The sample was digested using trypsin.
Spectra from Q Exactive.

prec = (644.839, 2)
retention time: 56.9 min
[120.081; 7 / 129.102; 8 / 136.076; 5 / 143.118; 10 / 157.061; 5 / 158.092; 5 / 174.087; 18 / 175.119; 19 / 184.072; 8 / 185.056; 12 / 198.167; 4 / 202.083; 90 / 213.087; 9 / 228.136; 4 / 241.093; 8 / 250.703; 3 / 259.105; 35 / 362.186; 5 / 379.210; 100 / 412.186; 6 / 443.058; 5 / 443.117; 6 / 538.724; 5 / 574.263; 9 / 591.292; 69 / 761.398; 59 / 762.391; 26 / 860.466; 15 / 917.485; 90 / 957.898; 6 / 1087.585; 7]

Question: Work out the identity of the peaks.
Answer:
175.119 → y1+
379.210 → y3+
591.292 → y5+
761.398 → y7+
860.466 → y8+
917.485 → y9+
1087.585 → y11+
202.083 → b2+
259.105 → b3+
158.092 → y1-NH3+
362.186 → y3-NH3+
574.263 → y5-NH3+
184.072 → b2-H2O+
185.056 → b2-NH3+
241.093 → b3-H2O+
412.186 → b5-NH3+
174.087 → a2+
213.087 → internal PD
228.136 → internal GLG
120.081 → immonium F

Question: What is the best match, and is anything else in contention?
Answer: NSGLGVGIPDFGR
Assignment confidence: 99%

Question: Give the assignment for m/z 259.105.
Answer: m/z 259.105, ion b3+, the first 3 residues (NSG), charge 1+.

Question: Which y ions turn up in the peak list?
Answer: y1, y3, y5, y7, y8, y9 and y11.

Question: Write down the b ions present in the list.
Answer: b2 and b3.

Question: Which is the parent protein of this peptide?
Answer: Selenium-dependent molybdenum hydroxylase 1 (HMPREF9195_00863, A0AA87NTT9, Treponema medium), residues 597 to 609.